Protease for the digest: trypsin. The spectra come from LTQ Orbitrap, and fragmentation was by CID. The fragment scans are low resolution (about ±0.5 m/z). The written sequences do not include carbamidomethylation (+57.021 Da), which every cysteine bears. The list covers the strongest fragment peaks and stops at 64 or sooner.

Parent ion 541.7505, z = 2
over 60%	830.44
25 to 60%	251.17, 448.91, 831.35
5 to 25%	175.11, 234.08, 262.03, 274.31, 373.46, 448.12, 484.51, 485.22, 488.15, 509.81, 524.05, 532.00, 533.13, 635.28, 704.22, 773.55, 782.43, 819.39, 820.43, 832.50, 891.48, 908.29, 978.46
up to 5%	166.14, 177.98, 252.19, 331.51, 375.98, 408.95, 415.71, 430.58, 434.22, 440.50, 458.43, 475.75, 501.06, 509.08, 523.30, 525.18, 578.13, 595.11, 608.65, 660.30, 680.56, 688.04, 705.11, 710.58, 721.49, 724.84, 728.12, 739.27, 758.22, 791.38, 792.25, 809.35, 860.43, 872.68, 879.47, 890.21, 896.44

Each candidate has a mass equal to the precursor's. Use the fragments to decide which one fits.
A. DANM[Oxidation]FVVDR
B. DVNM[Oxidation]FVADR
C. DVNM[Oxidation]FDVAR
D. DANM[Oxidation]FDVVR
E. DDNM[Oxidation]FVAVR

The answer is D.

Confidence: 0.99
What each peak is:
- y_1, 175.11
- y_2, 274.31
- y_3, 373.46
- b_4, 448.12
- y_7(2+), 448.91
- y_8(2+), 484.51
- y_4, 488.15
- b_5-NH3, 578.13
- b_5, 595.11
- y_5, 635.28
- y_6, 782.43
- b_7-H2O, 791.38
- b_7-NH3, 792.25
- b_7, 809.35
- y_7-NH3, 879.47
- b_8-H2O, 890.21
- b_8-NH3, 891.48
- y_7, 896.44
- b_8, 908.29